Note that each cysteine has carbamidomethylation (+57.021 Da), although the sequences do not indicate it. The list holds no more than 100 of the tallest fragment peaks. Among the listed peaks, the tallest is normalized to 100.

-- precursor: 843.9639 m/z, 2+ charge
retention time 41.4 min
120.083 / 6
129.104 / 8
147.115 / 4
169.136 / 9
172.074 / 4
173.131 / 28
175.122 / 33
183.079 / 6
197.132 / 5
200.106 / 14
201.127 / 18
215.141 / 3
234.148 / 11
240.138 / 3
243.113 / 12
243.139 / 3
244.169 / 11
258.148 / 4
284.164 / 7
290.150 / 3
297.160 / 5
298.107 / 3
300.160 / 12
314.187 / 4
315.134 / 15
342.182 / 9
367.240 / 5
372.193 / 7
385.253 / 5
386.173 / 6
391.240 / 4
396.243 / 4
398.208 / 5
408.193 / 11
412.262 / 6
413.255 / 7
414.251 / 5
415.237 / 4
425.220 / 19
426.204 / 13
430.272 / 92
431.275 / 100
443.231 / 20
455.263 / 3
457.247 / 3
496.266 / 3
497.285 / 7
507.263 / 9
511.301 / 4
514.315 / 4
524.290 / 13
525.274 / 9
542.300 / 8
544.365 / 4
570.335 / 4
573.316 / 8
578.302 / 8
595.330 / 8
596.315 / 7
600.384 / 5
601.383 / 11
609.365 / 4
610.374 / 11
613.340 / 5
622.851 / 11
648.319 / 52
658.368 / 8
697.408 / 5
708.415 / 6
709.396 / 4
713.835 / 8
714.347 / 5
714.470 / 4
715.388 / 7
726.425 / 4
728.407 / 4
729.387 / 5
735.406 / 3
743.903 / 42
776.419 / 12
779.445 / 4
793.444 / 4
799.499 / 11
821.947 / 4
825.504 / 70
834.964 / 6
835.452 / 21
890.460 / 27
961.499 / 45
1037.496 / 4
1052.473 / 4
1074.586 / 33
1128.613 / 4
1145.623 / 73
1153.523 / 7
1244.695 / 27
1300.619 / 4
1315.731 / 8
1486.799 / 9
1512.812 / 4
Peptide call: TVGNAVALANKPNFDR
Estimated confidence: high, 99%
Molecular formula: C73H119N23O23
Identified fragments: 120.08 imm(F), 172.07 internal-GN, 173.13 a2, 175.12 y1, 201.13 b2, 240.14 b3-H2O, 243.11 internal-GNA, 258.15 b3, 290.15 y2, 314.19 internal-ANK, 342.18 internal-VGNA, 372.19 b4, 415.24 a5, 425.22 b5-H2O, 426.20 b5-NH3, 443.23 b5, 511.30 b11-H2O 2+, 524.29 b6-H2O, 525.27 b6-NH3, 542.30 b6, 573.32 y10 2+, 595.33 b7-H2O, 596.32 b7-NH3, 613.34 b7, 622.85 y11 2+, 648.32 y5, 658.37 y12 2+, 708.42 b8-H2O, 709.40 b8-NH3, 715.39 y13 2+, 726.43 b8, 743.90 y14 2+, 776.42 y6, 779.45 b9-H2O, 793.44 y15 2+, 834.96 precursor-H2O 2+, 835.45 precursor-NH3 2+, 890.46 y7, 961.50 y8, 1074.59 y9, 1145.62 y10, 1244.70 y11, 1315.73 y12, 1486.80 y14, 1512.81 b15

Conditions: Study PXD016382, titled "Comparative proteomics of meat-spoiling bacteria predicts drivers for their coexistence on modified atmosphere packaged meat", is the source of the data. Sample details: material: bacterial cells; medium: meat simulation medium; time: exponential growth phase. Protein cleavage by trypsin. The peptide ions were fragmented by HCD; the mass spectrometer was Q Exactive HF-X.